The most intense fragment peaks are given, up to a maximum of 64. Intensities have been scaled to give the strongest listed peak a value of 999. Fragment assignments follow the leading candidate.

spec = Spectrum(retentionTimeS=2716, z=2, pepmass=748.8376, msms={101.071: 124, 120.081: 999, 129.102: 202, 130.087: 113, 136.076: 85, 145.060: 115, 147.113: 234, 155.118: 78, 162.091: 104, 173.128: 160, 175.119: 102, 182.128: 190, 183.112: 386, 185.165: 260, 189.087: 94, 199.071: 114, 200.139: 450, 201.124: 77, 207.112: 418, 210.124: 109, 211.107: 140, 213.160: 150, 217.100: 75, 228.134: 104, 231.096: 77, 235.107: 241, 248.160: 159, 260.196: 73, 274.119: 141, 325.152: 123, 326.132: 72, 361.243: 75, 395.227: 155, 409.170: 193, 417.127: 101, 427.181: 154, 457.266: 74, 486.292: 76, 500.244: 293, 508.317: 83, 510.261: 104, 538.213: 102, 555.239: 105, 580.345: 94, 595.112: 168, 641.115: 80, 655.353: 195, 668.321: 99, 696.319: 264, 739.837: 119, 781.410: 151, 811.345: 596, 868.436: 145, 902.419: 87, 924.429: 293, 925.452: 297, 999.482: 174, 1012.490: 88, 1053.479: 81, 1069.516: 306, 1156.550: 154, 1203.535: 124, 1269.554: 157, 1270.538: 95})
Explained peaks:
- 101.071: a1
- 120.081: immonium F
- 129.102: y1-H2O
- 130.087: y1-NH3
- 147.113: y1
- 200.139: a2
- 210.124: b2-H2O
- 211.107: b2-NH3
- 228.134: b2
- 231.096: int. TE
- 248.160: y2
- 325.152: b3-H2O
- 326.132: b3-NH3
- 395.227: y3
- 417.127: int. N(deam)GED
- 427.181: b4-NH3
- 555.239: b5-H2O
- 668.321: b6-H2O
- 696.319: y6
- 739.837: precursor-H2O 2+
- 811.345: y7
- 924.429: y8
- 1053.479: y9
- 1269.554: y11
Match: QVDTEIN(deam)GEDFTK
Reliability: 0.99
Runners-up: none close
Modified residues: deamidation on N7 | Elemental formula: C63H97N15O27 | Precursor mass error: -4.8 ppm | Matched intensity: 46% | Backbone bonds with an ion: 8 of 12 | Protein: RNA-binding protein squid (sqd, Q08473) | Species: Drosophila melanogaster | Observed mass: 1495.661 Da | Residues the ladder does not order: Q1-V2, D3-T4, G8-D10

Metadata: Taxonomy: Drosophila melanogaster. The protein sample was treated with trypsin for digestion. Note that the data were acquired on Q Exactive with HCD fragmentation.